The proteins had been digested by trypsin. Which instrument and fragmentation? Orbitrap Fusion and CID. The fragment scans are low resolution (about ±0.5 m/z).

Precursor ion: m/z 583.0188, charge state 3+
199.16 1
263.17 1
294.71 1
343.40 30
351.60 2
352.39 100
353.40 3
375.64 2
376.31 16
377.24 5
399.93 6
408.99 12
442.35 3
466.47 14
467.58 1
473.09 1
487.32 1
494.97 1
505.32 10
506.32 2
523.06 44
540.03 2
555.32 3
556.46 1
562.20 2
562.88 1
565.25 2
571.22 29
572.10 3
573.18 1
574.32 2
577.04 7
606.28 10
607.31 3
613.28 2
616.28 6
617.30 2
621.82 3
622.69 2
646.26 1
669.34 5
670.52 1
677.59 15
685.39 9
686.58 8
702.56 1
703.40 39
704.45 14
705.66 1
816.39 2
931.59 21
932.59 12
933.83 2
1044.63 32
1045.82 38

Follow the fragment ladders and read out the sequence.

The neutral mass of the precursor (m/z 583.0188, 3+) is 1746.035 Da.

y ladder as read from the C-terminus, with water plus a proton (19.018) as the base:
y1 376.31: +357.29 = K(+229.16)
y2 505.32: +129.01 = E
y3 606.28: +100.96 = T
y4 703.40: +97.12 = P
Gap from the last y ion to MH+: 1043.64 = a gap, not read here

b fragments, read from the N-terminus, starting with one proton (1.007):
b1 343.40: +342.39 = L/I with the terminal +229.16
b2 442.35: +98.95 = V
b3 555.32: +112.97 = L/I
b4 669.34: +114.02 = N
b ion 1044.63: +375.29 = a gap, not read here

These steps get as far as (+229.16)-LVLN<375.29>PTEK(+229.16), leaving the gaps open. Mass does not tell L from I, so L stands for either.

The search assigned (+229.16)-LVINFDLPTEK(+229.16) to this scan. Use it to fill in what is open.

The gap of 375.29 is FDL, calculated 375.179.
Whole peptide: calculated 1746.033 Da, measured 1746.035.

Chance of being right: 0.99
Marked peaks: b1 (343.40), y4^2+ (352.39), y1 (376.31), y1 isotope (377.24), y5^2+ or b5^2+ (408.99), b2 (442.35), y6^2+ or b6^2+ (466.47), y2 (505.32), y2 isotope (506.32), b7^2+ (523.06), b3 (555.32), b3 isotope (556.46), b8^2+ (571.22), precursor-H2O^3+ (577.04), y3 (606.28), y3 isotope (607.31), b9^2+ (621.82), b4 (669.34), b4 isotope (670.52), b10-H2O^2+ (677.59), y4-H2O (685.39), y4 (703.40), y4 isotope (704.45), b6 or y6 (931.59), b7 (1044.63)